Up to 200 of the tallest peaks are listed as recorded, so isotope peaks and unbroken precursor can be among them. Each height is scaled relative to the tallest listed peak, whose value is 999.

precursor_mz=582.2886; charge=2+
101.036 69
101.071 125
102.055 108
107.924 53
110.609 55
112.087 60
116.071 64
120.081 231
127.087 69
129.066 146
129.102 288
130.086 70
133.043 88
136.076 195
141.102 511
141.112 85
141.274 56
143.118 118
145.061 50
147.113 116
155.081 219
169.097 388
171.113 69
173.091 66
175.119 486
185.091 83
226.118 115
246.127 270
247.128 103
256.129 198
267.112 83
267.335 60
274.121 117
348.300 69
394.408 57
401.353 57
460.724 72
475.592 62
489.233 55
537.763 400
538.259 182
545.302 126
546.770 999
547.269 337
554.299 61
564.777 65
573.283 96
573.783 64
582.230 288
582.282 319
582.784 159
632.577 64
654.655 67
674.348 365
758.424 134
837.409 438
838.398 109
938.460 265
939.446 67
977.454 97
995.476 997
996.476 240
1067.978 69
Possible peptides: {"APGTYEQLER": "almost certain"}
Chemical formula: C50H78N14O18
Calculated mass: 1162.5619 Da
Error: +0.7 ppm
Explained intensity: 62%
Cleavages seen: 7 of 9
Source protein: glutamate-1-semialdehyde 2,1-aminomutase (MARPO_0094s0038, A0A2R6WG96)
Protein positions: 374-383
Order not shown by the fragments: Q7-E9
Assignments: y1 at 175.119; y4 at 545.302; y5 at 674.348; y6 at 837.409; y7 at 938.460; y8 at 995.476; y9++ at 546.770; b2 at 169.097; b3 at 226.118; y7-H2O++ at 460.724; y8-H2O++ at 489.233; y9-H2O++ at 537.763; a2 at 141.102; prec-H2O++ at 573.283; int. PG-CO at 127.087; int. PG at 155.081; int. PGT at 256.129; Imm-Q at 101.071; Imm-E at 102.055; Imm-R-NH3 at 112.087; Imm-Y at 136.076; y9++ isotope at 547.269; prec-H2O++ isotope at 573.783; y8 isotope at 996.476

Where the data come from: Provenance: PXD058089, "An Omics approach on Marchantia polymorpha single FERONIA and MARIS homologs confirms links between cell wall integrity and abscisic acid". Species sampled: Marchantia polymorpha. Sample details: run type: fraction series; material: thallus with rhizoids; pooled conditions: Tak-1, Tak-2, Mpfer-1, Mpmri-1; extract: strong cation exchange fractionation; fraction: SCX fraction 7. Proteins were digested with trypsin. Fragmentation by HCD; spectra measured on Q Exactive Plus.